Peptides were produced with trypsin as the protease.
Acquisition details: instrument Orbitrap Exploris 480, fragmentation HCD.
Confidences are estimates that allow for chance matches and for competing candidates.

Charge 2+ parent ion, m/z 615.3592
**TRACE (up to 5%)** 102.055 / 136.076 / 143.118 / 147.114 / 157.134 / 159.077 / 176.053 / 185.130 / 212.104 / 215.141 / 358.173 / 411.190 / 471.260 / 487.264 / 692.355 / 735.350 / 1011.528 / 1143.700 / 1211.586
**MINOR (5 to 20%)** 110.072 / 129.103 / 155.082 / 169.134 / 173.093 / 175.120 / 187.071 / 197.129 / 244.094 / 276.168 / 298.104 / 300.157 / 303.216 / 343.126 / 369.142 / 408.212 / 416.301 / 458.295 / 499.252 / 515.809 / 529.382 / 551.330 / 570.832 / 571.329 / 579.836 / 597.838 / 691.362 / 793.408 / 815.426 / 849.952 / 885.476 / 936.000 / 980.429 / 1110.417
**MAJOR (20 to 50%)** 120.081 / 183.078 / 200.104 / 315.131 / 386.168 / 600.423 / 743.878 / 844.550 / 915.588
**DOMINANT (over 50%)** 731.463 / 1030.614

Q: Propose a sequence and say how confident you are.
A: AQDAIMALLKR
Conf.: near certain

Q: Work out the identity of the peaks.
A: 1030.614: y9, 731.463: y6, 844.550: y7, 200.104: b2, 315.131: b3, 600.423: y5, 915.588: y8, 386.168: b4, 183.078: b2-NH3, 175.120: y1, 529.382: y4, 571.329: y10-NH3²⁺, 244.094: internal QD, 515.809: y9²⁺, 570.832: y10-H2O²⁺, 369.142: b4-NH3, 416.301: y3, 300.157: internal DAI, 499.252: b5, 579.836: y10²⁺, 298.104: b3-NH3, 303.216: y2, 458.295: y8²⁺, 187.071: internal DA, 159.077: internal DA-CO, 471.260: a5, 185.130: internal AI, 358.173: a4, 157.134: internal AI-CO

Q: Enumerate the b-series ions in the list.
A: b2, b3, b4 and b5.

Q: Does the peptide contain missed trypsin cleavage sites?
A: 1 left uncut: after K10.

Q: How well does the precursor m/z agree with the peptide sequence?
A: The expected m/z is 615.3554, making the error +6.2 ppm.

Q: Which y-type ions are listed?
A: y1, y2, y3, y4, y5, y6, y7, y8, y9 and y10.